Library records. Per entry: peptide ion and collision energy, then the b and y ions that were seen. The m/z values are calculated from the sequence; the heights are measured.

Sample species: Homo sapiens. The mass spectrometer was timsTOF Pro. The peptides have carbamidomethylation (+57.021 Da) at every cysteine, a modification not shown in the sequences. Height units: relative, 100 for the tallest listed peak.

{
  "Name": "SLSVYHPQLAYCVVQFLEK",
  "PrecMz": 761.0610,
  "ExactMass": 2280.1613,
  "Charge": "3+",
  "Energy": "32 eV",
  "mass": [276.155, 288.155, 382.221, 387.224, 389.239, 511.771, 513.274, 536.308, 548.793, 593.302, 630.325, 664.366, 685.363, 687.346, 710.340, 759.874, 763.435, 797.919, 809.408, 862.503, 866.448, 873.438, 912.457, 946.972, 947.980, 997.514, 1022.534, 1025.542, 1041.030, 1096.579, 1097.572, 1185.597, 1256.634, 1259.642, 1419.673, 1594.830],
  "int": [74, 35, 27, 23, 27, 46, 57, 41, 96, 29, 43, 59, 25, 12, 40, 41, 100, 30, 28, 54, 59, 32, 14, 22, 14, 27, 35, 42, 73, 22, 51, 19, 7, 15, 15, 14],
  "ann": ["y2", "b3", "y6^2+", "b4", "y3", "y8^2+", "b9^2+", "y4", "b10^2+", "y9^2+", "b11^2+", "y5", "y11^2+", "b6", "b12^2+", "b13^2+", "y6", "y13^2+", "b14^2+", "y7", "y14^2+", "b15^2+", "b8", "b16^2+", "y15^2+", "y16^2+", "y8", "b9", "y17^2+", "b10", "y18^2+", "y9", "y10", "b11", "b12", "y13"]
}

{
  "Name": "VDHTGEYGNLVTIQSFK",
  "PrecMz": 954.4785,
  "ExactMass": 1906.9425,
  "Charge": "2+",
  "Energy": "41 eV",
  "mass": [352.162, 381.213, 453.209, 509.272, 622.356, 639.273, 723.404, 802.337, 822.472, 935.556, 973.401, 1086.485, 1106.620, 1185.553, 1269.684, 1286.601],
  "int": [42, 50, 36, 100, 59, 46, 20, 31, 31, 43, 37, 23, 9, 34, 18, 8],
  "ann": ["b3", "y3", "b4", "y4", "y5", "b6", "y6", "b7", "y7", "y8", "b9", "b10", "y10", "b11", "y11", "b12"]
}

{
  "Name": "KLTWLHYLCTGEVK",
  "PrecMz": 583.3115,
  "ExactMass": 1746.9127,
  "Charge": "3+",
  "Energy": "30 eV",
  "mass": [246.181, 343.234, 390.232, 432.245, 471.763, 528.305, 529.313, 533.293, 553.769, 608.321, 610.311, 642.397, 658.845, 687.355, 693.324, 703.350, 751.877, 753.874, 779.456, 801.411, 806.408, 810.416, 942.520, 969.471, 1106.530, 1219.614, 1405.693],
  "int": [71, 42, 74, 66, 60, 70, 53, 47, 55, 60, 53, 52, 47, 42, 77, 100, 9, 70, 91, 52, 45, 69, 9, 47, 48, 38, 28],
  "ann": ["y2", "b3", "b6^2+", "y4", "b7^2+", "b8^2+", "b4", "y5", "y9^2+", "b9^2+", "y10^2+", "b5", "b10^2+", "b11^2+", "y6", "y11^2+", "b12^2+", "y12^2+", "b6", "b13^2+", "y7", "y13^2+", "b7", "y8", "y9", "y10", "y11"]
}

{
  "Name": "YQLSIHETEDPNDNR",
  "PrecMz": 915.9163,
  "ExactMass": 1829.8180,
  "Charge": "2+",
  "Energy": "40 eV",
  "mass": [289.162, 292.129, 405.213, 492.245, 518.232, 605.329, 615.284, 730.311, 742.388, 859.354, 871.431, 960.402, 972.479, 1089.444, 1101.521, 1216.548, 1226.503, 1339.587, 1426.619, 1427.644, 1539.703, 1542.671, 1656.714],
  "int": [30, 43, 36, 33, 31, 14, 100, 18, 33, 24, 20, 26, 23, 14, 10, 15, 23, 21, 6, 7, 12, 4, 12],
  "ann": ["y2", "b2", "b3", "b4", "y4", "b5", "y5", "y6", "b6", "y7", "b7", "y8", "b8", "y9", "b9", "b10", "y10", "y11", "y12", "b12", "y13", "b13", "b14"]
}

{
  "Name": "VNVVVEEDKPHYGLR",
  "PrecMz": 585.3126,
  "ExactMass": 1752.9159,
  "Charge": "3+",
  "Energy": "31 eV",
  "mass": [214.119, 288.203, 313.187, 323.177, 345.224, 371.703, 412.255, 435.751, 493.264, 508.288, 557.786, 622.307, 645.347, 671.841, 705.357, 721.375, 742.399, 770.910, 790.409, 827.931, 870.494, 985.521, 1114.564, 1243.607, 1342.675],
  "int": [29, 13, 47, 20, 17, 27, 24, 23, 28, 14, 39, 34, 34, 57, 10, 61, 100, 27, 3, 32, 13, 17, 16, 13, 8],
  "ann": ["b2", "y2", "b3", "y5^2+", "y3", "y6^2+", "b4", "y7^2+", "y8^2+", "y4", "y9^2+", "y10^2+", "y5", "y11^2+", "b12^2+", "y12^2+", "y6", "y13^2+", "b14^2+", "y14^2+", "y7", "y8", "y9", "y10", "y11"]
}

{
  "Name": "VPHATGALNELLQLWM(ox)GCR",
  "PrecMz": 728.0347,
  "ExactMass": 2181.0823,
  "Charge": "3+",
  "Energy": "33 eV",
  "mass": [197.128, 335.150, 363.147, 392.171, 405.224, 419.689, 431.233, 483.718, 495.754, 506.272, 539.206, 540.260, 552.296, 596.802, 608.838, 634.331, 672.867, 718.345, 725.286, 729.409, 747.415, 838.370, 861.458, 924.958, 966.428, 990.500, 993.488, 1004.493, 1079.512, 1103.584, 1192.597, 1216.668],
  "int": [36, 35, 26, 58, 13, 21, 42, 20, 68, 45, 68, 43, 36, 34, 76, 62, 28, 20, 74, 37, 67, 76, 21, 26, 91, 100, 14, 24, 29, 23, 11, 37],
  "ann": ["b2", "y2", "y5^2+", "y3", "b4", "y6^2+", "b9^2+", "y7^2+", "b10^2+", "b5", "y4", "y8^2+", "b11^2+", "y9^2+", "b12^2+", "b7", "b13^2+", "y11^2+", "y5", "b14^2+", "b8", "y6", "b9", "y16^2+", "y7", "b10", "y17^2+", "b18^2+", "y8", "b11", "y9", "b12"]
}

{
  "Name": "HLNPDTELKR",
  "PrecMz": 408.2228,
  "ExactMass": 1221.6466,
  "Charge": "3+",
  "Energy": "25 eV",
  "mass": [251.150, 303.214, 339.664, 365.193, 416.298, 429.738, 462.246, 543.301, 545.341, 577.273, 646.388, 678.321, 761.415, 807.363, 858.468, 972.511],
  "int": [41, 33, 37, 100, 51, 36, 20, 13, 75, 19, 56, 16, 47, 22, 25, 4],
  "ann": ["b2", "y2", "b6^2+", "b3", "y3", "y7^2+", "b4", "y9^2+", "y4", "b5", "y5", "b6", "y6", "b7", "y7", "y8"]
}